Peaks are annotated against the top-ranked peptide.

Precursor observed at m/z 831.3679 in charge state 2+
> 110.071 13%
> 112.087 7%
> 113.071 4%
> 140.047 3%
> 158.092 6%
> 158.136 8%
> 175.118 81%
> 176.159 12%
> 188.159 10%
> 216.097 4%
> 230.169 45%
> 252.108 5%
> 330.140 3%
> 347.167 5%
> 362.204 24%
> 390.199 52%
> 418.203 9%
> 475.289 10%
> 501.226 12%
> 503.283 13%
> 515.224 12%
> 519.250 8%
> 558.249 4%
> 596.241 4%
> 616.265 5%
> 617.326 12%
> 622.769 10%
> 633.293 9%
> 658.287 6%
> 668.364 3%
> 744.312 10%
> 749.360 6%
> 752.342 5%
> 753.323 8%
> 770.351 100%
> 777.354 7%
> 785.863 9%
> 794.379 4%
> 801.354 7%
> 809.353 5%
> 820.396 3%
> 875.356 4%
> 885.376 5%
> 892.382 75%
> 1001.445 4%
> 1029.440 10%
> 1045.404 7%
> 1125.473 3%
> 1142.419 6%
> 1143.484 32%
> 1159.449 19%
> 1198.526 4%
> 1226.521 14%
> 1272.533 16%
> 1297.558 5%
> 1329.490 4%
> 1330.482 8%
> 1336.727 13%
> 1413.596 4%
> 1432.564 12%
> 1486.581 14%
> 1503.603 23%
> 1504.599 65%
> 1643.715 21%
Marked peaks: 110.071 is immonium H, 112.087 is immonium R-NH3, 158.092 is y1-NH3, 175.118 is y1, 216.097 is NT internal, 230.169 is cleaved tag, 252.108 is HN internal, 330.140 is y3-NH3, 347.167 is y3, 362.204 is a1, 390.199 is b1, 418.203 is y4, 475.289 is a2, 503.283 is b2, 515.224 is b6++, 519.250 is y5, 616.265 is y6-NH3, 617.326 is b3, 622.769 is b8++, 633.293 is y6, 658.287 is b9++, 744.312 is b11++, 749.360 is a4, 752.342 is y7-H2O, 753.323 is y7-NH3, 770.351 is y7, 777.354 is b4, 875.356 is b5-NH3, 885.376 is y8, 892.382 is b5, 1001.445 is a6, 1029.440 is b6, 1045.404 is y9, 1125.473 is b7-H2O, 1142.419 is y10-NH3, 1143.484 is b7, 1159.449 is y10, 1226.521 is b8-H2O, 1272.533 is y11, 1297.558 is b9-H2O
Suggested sequence: [TMT6plex]-C[Carbamidomethyl]INC[Carbamidomethyl]DHNTAGDR
Chance of being right: 99%
PTMs: a TMT 6/10/11-plex tag on the N-terminus, carbamidomethylation on C1 and carbamidomethylation on C4 | Backbone bonds with an ion: 10 of 11 | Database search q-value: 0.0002 | From protein: Laminin EGF-like domain-containing protein (NEMVEDRAFT_v1g155008, A7TCL3) | Position in protein: 20-31 | Species: Nematostella vectensis

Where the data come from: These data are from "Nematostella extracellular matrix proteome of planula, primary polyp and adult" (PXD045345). Sample origin: Nematostella vectensis. Conditions of this sample: material: decellularized mesoglea (extracellular matrix). Proteins were proteolysed with trypsin. Which instrument? Q Exactive.